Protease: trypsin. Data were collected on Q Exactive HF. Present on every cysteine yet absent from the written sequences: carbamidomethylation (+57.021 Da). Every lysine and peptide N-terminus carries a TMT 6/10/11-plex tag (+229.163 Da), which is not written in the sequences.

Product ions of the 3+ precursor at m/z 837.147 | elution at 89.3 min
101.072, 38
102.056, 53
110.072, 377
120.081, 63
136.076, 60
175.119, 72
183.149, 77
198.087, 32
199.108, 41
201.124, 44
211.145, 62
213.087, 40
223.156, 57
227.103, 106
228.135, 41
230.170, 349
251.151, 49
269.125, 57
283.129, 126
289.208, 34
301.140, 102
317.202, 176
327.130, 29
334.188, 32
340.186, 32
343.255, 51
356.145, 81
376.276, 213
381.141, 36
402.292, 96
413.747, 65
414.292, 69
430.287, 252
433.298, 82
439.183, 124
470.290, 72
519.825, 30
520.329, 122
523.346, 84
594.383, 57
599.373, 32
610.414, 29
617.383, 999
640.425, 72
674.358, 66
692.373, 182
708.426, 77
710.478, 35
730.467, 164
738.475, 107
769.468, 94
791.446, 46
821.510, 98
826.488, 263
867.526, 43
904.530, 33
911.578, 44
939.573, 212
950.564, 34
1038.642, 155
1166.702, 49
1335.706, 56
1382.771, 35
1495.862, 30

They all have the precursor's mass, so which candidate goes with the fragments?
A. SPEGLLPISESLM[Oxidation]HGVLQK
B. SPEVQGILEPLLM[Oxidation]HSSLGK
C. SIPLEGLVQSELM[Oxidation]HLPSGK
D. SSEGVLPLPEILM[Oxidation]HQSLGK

The answer is C. Per candidate, the matched b and y ions number 3 for A, 3 for B, 16 for C and 3 for D.

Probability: 0.99
Assignments: 101.072 -> Imm-Q, 102.056 -> Imm-E, 110.072 -> Imm-H, 183.149 -> IP-CO internal, 211.145 -> IP internal, 223.156 -> HL-CO internal, 228.135 -> VQ internal, 230.170 -> whole tag, 251.151 -> HL internal, 289.208 -> a1, 317.202 -> b1, 340.186 -> PLE internal, 376.276 -> y1, 402.292 -> a2, 430.287 -> b2, 433.298 -> y2, 520.329 -> y3, 599.373 -> y4-H2O, 617.383 -> y4, 640.425 -> b4, 730.467 -> y5, 769.468 -> b5, 826.488 -> b6, 867.526 -> y6, 911.578 -> a7, 939.573 -> b7, 950.564 -> y7-CH4SO, 1038.642 -> b8, 1166.702 -> b9, 1382.771 -> b11, 1495.862 -> b12